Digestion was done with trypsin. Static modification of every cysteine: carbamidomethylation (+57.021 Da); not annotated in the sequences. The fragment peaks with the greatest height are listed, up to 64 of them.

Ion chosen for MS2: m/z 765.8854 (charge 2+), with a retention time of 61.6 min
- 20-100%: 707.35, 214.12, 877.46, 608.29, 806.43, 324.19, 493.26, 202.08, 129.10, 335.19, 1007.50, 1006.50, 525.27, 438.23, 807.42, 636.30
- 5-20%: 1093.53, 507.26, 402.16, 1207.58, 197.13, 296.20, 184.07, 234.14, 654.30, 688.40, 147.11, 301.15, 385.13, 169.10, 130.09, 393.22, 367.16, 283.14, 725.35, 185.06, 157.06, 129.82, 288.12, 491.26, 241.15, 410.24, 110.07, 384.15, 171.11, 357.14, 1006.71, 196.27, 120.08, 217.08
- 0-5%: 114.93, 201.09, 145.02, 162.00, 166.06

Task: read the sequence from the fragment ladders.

Neutral precursor mass: 1529.756 Da, from m/z 765.8854 at charge 2+.

Reading the y ions from the C-terminus, with water plus a proton (19.018) as the start:
y1 147.11: +128.09 = K
y2 234.14: +87.03 = S
y3 335.19: +101.05 = T
y5 493.26: +158.07 = a gap that may be A + S, or G + T (this step gives no order)
y6 608.29: +115.03 = D
y7 707.35: +99.06 = V
y8 806.43: +99.08 = V
y9 877.46: +71.03 = A
y10 1006.50: +129.04 = E
y11 1093.53: +87.03 = S
y12 1207.58: +114.05 = N
Subtracting the last y ion from MH+: 323.18 = a gap (residues unknown)

b-ion series, N-terminus onward, starting at 1.007 (a proton):
b ion 324.19: +323.18 = a gap (residues unknown)
b ion 438.23: +114.04 = N
b ion 525.27: +87.04 = S
b ion 654.30: +129.03 = E
b ion 725.35: +71.05 = A

These singly charged ions give only part of the sequence: <323.18>NSEAVVD<158.07>TSK.

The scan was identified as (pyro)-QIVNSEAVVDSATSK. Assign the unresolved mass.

Gap 323.18 -> (pyro)-QIV (323.185)
Gap 158.07 -> SA (158.069)
Calculated mass 1529.757 Da; observed 1529.756 Da.

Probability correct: 99%
Peak identities: y1 (147.11), y2 (234.14), y3 (335.19), y5 (493.26), y6 (608.29), y7 (707.35), y8 (806.43), y9 (877.46), y10 (1006.50), y11 (1093.53), y12 (1207.58), b3 (324.19), b4 (438.23), b5 (525.27), b6 (654.30), b7 (725.35), y1-H2O (129.10), y1-NH3 (130.09), b5-H2O (507.26), b6-H2O (636.30), a2 (197.13), a3 (296.20), internal AV (171.11), internal NS-H2O (184.07), internal EA (201.09), internal NS (202.08), internal VN (214.12), internal SE (217.08), internal VNS-H2O (283.14), internal SEA (288.12), internal VNS (301.15), internal NSEA (402.16), y10 isotope (1007.50)